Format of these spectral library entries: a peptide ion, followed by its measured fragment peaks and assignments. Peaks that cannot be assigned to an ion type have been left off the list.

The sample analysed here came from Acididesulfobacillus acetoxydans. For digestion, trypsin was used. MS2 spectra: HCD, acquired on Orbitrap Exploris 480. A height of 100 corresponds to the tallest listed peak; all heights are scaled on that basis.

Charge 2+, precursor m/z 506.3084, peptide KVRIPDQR
{303.179, 100%} = y2+
{709.440, 95%} = b6+
{175.120, 15%} = y1+
{692.410, 6%} = b6-NH3+
{112.088, 5%} = imm. R-NH3
{286.152, 4%} = y2-NH3+
{628.346, 4%} = y5+
{866.487, 4%} = y7-NH3+
{410.245, 4%} = b7-H2O++
{384.275, 3%} = b3+
{837.503, 2%} = b7+
Posterior probability: 99%